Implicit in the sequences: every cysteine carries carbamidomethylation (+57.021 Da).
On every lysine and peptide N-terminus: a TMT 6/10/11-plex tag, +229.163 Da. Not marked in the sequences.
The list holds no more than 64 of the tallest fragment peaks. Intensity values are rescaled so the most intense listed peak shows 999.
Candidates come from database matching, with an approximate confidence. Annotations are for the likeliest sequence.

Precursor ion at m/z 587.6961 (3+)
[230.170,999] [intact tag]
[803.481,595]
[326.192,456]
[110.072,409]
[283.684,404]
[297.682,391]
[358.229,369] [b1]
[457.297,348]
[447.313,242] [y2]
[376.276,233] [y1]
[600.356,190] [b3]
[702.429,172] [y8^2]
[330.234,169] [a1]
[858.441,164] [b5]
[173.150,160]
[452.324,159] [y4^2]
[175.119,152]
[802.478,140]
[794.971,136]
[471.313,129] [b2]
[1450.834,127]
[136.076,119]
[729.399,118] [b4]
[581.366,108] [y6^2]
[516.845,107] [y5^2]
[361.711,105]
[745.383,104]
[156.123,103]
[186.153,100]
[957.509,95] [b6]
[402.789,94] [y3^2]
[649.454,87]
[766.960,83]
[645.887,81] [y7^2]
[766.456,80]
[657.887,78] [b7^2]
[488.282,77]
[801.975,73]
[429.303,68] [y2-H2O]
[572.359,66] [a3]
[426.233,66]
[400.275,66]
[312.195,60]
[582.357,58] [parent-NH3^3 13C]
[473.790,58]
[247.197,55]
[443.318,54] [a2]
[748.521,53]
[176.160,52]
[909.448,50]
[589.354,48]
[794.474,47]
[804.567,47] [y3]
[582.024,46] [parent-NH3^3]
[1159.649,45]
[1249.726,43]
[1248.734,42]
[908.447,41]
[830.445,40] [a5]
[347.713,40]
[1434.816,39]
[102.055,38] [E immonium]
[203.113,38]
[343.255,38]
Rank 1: QLEEEVKAK
Chance of being right: 0.99
Molecular formula: C70[13C]12H140N15[15N]3O23
Theoretical neutral mass: 1760.0652 Da
Precursor error: +0.7 ppm
Bonds covered: 8 of 8
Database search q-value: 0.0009
Order taken from the database: none
Probable second peptide in the scan: IGGHGAEYGAEALER (3+, m/z 586.97): y1 (175.119), b2 (400.275), b3 (457.297), y4 (488.282), y7 (745.383), y8 (908.447)

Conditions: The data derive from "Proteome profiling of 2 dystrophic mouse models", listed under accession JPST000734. Species: Mus musculus. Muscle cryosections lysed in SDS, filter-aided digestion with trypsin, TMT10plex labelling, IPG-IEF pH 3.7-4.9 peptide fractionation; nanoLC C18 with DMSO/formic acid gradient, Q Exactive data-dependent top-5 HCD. Conditions of this sample: strain: C57BL/6 background; material: tibialis anterior muscle; health: mixed: healthy and Duchenne muscular dystrophy models; multiplexed genotypes: wild type, mdx, mdx52 (3 mice each); fraction: IEF fraction 72. The sample was digested using trypsin. For these measurements the instrument was Q Exactive and fragmentation was done by HCD.